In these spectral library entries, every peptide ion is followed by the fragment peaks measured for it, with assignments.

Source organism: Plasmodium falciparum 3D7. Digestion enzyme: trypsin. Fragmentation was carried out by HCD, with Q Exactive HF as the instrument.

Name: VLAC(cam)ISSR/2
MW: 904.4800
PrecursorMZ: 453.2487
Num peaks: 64
70.07 15
72.08 68 V immonium
74.06 4
84.05 9
84.08 13
86.10 100 L/I immonium
88.04 4
89.02 5
89.07 5
99.04 3
101.07 3
102.06 4
109.03 8
110.07 8
112.09 3 R-NH3 immonium
115.09 3
120.08 11
127.04 12
129.10 19
130.09 8
133.04 7 C(cam) immonium
136.08 6
147.11 12
155.03 4
157.06 3
157.13 7 internal LA-CO
158.09 4 y1-NH3+
160.04 3
173.05 3
173.13 3 internal IS-CO
175.12 13 y1+
178.05 3
184.04 3
185.13 4 internal LA
185.17 70 a2+
194.06 6
201.04 11
201.12 9 internal IS
213.13 6
213.16 29 b2+
215.05 3
219.67 18
219.70 4
226.12 3
232.01 11
232.08 13 internal AC(cam)
246.13 6
247.05 6
254.15 6
260.20 8
262.15 3 y2+
304.07 5
311.65 6 y5++
332.16 5 y3-NH3+
334.02 3
345.16 5 internal LAC(cam)
349.18 14 y3+
393.06 25
462.27 16 y4+
517.31 3
602.33 3
622.30 24 y5+
693.34 72 y6+
806.42 11 y7+
Probability: 0.99